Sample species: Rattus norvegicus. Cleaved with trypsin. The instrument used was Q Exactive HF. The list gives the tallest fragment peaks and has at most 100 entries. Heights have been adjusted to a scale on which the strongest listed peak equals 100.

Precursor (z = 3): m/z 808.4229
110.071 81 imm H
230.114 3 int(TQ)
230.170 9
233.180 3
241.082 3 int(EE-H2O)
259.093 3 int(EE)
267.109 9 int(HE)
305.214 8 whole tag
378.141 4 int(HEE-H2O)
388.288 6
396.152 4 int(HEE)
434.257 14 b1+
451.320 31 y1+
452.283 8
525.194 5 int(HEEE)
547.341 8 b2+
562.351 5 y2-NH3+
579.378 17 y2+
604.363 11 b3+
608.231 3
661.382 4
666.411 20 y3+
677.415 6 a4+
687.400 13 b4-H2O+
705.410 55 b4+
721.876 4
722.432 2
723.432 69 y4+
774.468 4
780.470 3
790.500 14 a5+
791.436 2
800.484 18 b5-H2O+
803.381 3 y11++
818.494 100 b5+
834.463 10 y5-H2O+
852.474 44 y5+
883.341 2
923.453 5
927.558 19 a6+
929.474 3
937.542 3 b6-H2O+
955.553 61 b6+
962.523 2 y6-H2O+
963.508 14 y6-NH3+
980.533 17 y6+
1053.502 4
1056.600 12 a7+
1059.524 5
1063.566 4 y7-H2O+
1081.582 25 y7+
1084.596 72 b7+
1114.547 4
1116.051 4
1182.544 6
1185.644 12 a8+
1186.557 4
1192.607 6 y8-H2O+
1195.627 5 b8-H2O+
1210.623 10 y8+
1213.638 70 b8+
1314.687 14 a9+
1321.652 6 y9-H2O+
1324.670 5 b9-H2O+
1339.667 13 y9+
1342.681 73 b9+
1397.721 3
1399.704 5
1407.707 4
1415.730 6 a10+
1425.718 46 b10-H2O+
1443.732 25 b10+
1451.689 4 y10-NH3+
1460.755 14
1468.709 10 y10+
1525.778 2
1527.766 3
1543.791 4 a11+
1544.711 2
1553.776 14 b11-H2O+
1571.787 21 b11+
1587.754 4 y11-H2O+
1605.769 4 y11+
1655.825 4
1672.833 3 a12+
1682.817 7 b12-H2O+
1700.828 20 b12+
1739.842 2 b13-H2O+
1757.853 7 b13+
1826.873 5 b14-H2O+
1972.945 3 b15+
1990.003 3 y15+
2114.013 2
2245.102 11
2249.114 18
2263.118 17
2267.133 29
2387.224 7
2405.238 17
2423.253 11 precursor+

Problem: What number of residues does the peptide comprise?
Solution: 16 residues in total.

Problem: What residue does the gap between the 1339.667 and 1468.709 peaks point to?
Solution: With a residue mass of 129.043, glutamate (E) matches the gap of 129.042.

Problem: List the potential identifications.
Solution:
- (tmtpro)-ELGTLHEEETQEGSQK(tmtpro) (0.99)

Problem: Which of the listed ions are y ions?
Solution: y1, y2, y3, y4, y5, y6, y7, y8, y9, y10, y11 and y15.

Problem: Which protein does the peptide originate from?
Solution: UDP-glucose:glycoprotein glucosyltransferase 1 (Uggt1, Q9JLA3), residues 1532 to 1547; number of other genes with the same peptide: 1.

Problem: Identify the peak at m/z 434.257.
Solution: The peak at m/z 434.257 is assigned to b1+, which represents the first residue (E), charge 1+.